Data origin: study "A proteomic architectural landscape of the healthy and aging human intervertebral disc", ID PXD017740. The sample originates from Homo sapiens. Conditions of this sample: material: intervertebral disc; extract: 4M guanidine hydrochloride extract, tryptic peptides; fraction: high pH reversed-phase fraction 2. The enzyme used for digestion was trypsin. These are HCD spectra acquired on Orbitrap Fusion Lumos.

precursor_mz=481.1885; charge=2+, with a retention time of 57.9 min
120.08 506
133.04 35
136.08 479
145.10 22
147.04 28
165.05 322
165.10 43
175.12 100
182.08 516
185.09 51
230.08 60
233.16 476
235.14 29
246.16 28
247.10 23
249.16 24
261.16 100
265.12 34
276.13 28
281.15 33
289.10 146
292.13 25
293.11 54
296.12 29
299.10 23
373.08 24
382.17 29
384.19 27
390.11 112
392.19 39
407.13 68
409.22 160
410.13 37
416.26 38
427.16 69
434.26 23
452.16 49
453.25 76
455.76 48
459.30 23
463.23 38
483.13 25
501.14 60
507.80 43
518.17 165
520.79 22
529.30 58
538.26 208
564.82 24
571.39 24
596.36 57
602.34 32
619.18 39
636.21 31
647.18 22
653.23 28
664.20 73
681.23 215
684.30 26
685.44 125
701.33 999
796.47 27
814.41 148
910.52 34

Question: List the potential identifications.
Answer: DNC[Carbamidomethyl]QYVY
Confidence: probable
Runners-up: none

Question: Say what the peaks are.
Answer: 182.08 -> y1; 281.15 -> y2; 230.08 -> b2; 390.11 -> b3; 518.17 -> b4; 681.23 -> b5; 373.08 -> b3-NH3; 501.14 -> b4-NH3; 664.20 -> b5-NH3; 653.23 -> a5; 452.16 -> int. C[Carbamidomethyl]QY; 133.04 -> C(cam) immonium; 136.08 -> Y immonium

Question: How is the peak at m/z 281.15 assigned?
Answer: Peak at m/z 281.15, assigned y2: the last 2 residues (VY), charge 1+.

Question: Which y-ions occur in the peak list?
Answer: y1 and y2.

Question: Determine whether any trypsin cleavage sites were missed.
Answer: Count: 0.

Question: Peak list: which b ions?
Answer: b2, b3, b4 and b5.